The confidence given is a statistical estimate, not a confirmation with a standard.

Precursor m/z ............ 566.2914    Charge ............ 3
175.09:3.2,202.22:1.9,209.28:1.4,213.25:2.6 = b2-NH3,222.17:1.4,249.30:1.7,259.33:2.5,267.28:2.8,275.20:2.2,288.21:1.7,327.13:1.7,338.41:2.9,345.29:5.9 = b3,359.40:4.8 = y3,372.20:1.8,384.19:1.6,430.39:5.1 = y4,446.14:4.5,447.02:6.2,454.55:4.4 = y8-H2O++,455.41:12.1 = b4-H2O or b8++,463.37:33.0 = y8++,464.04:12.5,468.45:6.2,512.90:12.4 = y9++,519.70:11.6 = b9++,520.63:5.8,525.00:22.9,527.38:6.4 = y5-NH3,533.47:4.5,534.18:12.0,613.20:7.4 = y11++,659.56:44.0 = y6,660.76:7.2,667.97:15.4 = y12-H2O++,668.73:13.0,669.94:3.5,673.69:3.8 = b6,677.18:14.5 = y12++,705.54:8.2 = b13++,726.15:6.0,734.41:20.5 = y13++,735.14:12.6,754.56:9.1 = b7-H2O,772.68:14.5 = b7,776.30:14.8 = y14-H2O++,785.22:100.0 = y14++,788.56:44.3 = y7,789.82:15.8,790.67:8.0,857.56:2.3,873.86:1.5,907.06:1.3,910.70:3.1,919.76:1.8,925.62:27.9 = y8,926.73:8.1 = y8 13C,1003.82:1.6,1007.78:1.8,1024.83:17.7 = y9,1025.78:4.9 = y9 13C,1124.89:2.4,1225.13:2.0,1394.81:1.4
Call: KTN[Deamidated]QTVVHEDNAAIR (0.75); KTNQ[Deamidated]TVVHEDNAAIR (0.20)
The site of the modification is ambiguous.

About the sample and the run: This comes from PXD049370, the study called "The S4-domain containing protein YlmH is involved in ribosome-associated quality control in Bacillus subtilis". Derived from Bacillus subtilis subsp. subtilis str. 168. Sample details: strain: 168; material: cells; medium: LB; extract: anti-FLAG affinity pull-down, in-gel tryptic digest. Digestion was done with trypsin. The data come from Q Exactive Plus. Fragment tolerance: 0.5 m/z.